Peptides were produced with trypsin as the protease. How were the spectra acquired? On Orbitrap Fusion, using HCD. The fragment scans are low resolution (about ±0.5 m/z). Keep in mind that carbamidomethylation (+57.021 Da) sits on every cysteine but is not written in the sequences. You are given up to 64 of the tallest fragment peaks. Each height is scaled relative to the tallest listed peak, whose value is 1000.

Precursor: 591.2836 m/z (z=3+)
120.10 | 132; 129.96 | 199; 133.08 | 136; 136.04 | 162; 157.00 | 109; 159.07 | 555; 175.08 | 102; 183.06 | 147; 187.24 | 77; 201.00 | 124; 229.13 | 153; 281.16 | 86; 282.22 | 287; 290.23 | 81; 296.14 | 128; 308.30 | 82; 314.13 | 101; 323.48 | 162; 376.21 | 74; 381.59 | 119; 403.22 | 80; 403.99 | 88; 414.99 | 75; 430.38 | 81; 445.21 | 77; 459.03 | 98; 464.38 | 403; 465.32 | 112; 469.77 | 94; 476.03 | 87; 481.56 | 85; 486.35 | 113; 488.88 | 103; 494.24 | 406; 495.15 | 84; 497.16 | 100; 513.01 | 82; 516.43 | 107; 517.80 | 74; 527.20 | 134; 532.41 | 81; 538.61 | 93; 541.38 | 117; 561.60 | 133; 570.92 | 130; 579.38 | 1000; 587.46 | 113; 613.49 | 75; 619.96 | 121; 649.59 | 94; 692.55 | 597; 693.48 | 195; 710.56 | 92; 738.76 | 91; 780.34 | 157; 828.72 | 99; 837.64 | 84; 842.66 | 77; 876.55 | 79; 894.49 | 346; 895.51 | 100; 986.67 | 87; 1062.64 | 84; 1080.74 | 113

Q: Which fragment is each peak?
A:
m/z 120.10: imm F
m/z 159.07: imm W
m/z 175.08: y1
m/z 290.23: b3-H2O or y5^2
m/z 296.14: b5^2
m/z 308.30: b3
m/z 376.21: y3-NH3
m/z 464.38: y4
m/z 465.32: y4 iso1
m/z 494.24: b4
m/z 495.15: b4 iso1
m/z 579.38: y5
m/z 692.55: y6
m/z 693.48: y6 iso1
m/z 876.55: b8-H2O
m/z 894.49: b8
m/z 895.51: b8 iso1

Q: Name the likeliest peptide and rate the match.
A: HGLWPMDGWLDAFAR [99%]

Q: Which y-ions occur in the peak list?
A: y1, y4, y5 and y6.

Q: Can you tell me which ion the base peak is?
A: m/z 579.38 is assigned as y5, that is, the last 5 residues (DAFAR), charge 1+.

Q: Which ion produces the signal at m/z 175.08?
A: The ion y1 gives the peak at m/z 175.08; it corresponds to the last residue (R), charge 1+.